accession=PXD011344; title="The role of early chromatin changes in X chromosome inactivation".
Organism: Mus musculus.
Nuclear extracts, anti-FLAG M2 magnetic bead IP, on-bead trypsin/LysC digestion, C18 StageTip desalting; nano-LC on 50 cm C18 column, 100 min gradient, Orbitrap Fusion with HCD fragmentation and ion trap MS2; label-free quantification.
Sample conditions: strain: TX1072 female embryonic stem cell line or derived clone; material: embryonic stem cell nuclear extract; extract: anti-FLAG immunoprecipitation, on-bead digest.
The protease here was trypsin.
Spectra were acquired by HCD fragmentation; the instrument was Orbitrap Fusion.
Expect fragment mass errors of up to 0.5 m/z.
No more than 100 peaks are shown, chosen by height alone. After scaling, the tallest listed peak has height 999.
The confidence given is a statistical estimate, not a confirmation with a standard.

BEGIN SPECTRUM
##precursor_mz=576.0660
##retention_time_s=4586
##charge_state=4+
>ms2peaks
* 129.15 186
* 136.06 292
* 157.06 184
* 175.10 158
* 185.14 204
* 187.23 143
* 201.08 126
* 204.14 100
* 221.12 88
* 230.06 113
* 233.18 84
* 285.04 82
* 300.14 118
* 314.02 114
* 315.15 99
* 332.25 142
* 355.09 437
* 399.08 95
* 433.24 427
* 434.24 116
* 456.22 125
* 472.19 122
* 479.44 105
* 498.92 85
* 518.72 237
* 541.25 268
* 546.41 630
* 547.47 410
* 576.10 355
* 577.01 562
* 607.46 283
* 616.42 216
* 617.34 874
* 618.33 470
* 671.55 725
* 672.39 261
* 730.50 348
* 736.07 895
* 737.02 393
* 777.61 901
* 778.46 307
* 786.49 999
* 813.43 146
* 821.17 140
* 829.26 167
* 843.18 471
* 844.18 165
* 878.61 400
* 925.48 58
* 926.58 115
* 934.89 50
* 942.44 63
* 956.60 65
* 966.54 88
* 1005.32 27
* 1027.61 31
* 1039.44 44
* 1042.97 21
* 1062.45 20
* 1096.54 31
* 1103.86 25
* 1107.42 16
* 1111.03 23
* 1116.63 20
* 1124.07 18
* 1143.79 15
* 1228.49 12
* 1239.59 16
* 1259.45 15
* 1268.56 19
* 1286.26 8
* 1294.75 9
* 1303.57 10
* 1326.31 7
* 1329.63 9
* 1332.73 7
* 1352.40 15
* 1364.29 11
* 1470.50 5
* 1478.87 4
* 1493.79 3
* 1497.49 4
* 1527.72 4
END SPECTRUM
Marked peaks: 204.14 (y2) | 332.25 (y3) | 433.24 (y4) | 546.41 (y5) | 617.34 (y6) | 730.50 (y7) | 607.46 (b10++) | 671.55 (b11++) | 736.07 (b12++) | 786.49 (b13++) | 843.18 (b14++) | 878.61 (b15++) | 934.89 (b16++) | 129.15 (y1-H2O) | 187.23 (y2-NH3) | 813.43 (y8-H2O) | 942.44 (y9-H2O) | 966.54 (b8-NH3) | 777.61 (b13-H2O++) | 434.24 (y4 M+1) | 618.33 (y6 M+1)
Peptide candidates:
- DRLLDTLRETQETLALTQGK	0.90
Share of listed intensity explained: 55%; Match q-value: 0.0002; Source protein: Liprin-alpha 1 (Ppfia1, B8QI33); Residues: 48-67; Neutral mass: 2300.235 Da